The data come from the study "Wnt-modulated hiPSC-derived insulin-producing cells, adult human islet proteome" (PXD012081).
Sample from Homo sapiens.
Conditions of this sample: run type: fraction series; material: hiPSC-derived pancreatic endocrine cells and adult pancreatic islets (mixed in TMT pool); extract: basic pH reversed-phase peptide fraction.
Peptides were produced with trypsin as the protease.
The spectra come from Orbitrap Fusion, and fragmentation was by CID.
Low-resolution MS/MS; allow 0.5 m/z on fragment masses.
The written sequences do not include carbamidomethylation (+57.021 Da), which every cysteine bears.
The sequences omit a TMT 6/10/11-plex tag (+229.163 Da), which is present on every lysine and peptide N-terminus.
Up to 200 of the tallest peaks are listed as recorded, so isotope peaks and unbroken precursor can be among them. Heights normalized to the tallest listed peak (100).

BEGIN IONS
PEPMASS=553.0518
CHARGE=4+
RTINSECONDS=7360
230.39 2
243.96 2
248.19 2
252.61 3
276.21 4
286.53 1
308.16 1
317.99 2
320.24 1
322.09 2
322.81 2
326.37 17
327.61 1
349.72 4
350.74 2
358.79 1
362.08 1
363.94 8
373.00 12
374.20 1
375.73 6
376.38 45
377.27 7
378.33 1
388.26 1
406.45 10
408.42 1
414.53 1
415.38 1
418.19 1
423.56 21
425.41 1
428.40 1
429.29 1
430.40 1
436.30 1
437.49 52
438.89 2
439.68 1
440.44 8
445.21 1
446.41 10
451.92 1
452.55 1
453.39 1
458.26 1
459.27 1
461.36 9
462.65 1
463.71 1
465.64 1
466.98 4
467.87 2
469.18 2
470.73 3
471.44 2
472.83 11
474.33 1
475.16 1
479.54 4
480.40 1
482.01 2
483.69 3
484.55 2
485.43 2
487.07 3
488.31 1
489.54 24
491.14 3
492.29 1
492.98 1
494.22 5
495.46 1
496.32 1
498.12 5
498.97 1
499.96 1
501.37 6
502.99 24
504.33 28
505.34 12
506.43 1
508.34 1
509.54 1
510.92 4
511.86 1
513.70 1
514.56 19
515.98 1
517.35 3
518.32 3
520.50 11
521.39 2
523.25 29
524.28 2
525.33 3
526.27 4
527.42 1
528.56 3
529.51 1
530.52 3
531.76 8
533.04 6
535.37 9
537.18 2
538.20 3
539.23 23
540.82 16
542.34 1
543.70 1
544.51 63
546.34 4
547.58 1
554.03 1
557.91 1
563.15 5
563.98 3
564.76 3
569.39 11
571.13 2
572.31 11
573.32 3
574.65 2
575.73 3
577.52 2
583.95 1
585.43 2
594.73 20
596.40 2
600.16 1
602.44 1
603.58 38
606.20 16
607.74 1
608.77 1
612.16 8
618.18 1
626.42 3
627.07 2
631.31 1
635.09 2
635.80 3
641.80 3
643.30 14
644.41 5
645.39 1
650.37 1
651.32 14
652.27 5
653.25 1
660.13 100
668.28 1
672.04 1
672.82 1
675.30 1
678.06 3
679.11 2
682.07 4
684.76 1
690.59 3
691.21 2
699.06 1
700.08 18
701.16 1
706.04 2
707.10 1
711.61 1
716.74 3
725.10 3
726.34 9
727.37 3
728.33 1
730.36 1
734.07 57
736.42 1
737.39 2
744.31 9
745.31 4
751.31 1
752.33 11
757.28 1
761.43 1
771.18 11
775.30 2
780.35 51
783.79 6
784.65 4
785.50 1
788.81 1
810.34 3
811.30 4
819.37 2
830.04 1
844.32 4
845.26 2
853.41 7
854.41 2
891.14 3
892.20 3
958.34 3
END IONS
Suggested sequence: ISAAATFIQHECFQK [99%]
PTMs: only the fixed ones
Chemical formula: C94[13C]8H159N23[15N]2O27S
Calculated monoisotopic mass: 2208.1767 Da
Precursor error: +0.6 ppm
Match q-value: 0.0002
Protein's organism: Homo sapiens
Identified fragments:
| m/z | ion |
|---|---|
| 376.38 | y1 |
| 504.33 | y2 |
| 651.32 | y3 |
| 326.37 | y3 2+ |
| 406.45 | y4 2+ |
| 539.23 | y6 2+ |
| 603.58 | y7 2+ |
| 660.13 | y8 2+ |
| 489.54 | y9 3+ |
| 523.25 | y10 3+ |
| 501.37 | b3 |
| 572.31 | b4 |
| 643.30 | b5 |
| 744.31 | b6 |
| 446.41 | b7 2+ |
| 502.99 | b8 2+ |
| 700.08 | b11 2+ |
| 780.35 | b12 2+ |
| 726.34 | b6-H2O |
| 437.49 | b7-H2O 2+ |
| 377.27 | y1 13C |
| 505.34 | y2 13C |
| 573.32 | b4 13C |
| 644.41 | b5 13C |
| 652.27 | y3 13C |
| 727.37 | b6-H2O 13C |
| 745.31 | b6 13C |